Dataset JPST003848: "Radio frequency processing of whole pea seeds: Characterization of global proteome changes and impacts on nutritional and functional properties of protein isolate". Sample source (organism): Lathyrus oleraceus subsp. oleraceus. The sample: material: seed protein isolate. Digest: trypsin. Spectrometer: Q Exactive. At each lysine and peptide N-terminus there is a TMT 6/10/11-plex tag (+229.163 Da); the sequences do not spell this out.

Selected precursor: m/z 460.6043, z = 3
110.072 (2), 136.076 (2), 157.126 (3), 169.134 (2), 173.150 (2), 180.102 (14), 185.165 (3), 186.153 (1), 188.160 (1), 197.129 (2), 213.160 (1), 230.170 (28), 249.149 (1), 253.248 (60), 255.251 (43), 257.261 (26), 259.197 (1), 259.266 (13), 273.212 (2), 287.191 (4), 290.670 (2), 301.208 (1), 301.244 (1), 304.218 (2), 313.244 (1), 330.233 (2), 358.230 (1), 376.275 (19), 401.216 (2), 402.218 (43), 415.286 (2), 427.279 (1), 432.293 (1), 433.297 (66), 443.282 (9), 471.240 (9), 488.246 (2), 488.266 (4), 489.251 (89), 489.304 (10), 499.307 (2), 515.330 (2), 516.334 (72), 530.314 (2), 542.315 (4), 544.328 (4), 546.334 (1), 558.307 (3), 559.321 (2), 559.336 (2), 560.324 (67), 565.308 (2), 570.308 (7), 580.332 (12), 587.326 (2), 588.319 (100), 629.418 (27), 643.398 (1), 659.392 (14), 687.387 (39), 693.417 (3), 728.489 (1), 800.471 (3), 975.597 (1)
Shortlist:
1. GDSVVLM[Oxidation]GK (0.99)
Mods: oxidation on M7; Calculated mass: 1378.7896 Da; Precursor mass error: +1.1 ppm; Bonds covered: 8 of 8; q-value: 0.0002; Neutral mass: 1378.791 Da; Order not fixed by the main ion series: none
What each peak is: 185.165 -> internal VL-CO, 213.160 -> internal VL, 230.170 -> tag ion, 259.197 -> a1, 287.191 -> b1, 290.670 -> y3 2+, 376.275 -> y1, 402.218 -> b2, 415.286 -> y2-H2O, 433.297 -> y2, 471.240 -> b3-H2O, 489.251 -> b3, 516.334 -> y3-CH4SO, 560.324 -> a4, 570.308 -> b4-H2O, 580.332 -> y3, 588.319 -> b4, 629.418 -> y4-CH4SO, 659.392 -> a5, 687.387 -> b5, 693.417 -> y4, 728.489 -> y5-CH4SO, 800.471 -> b6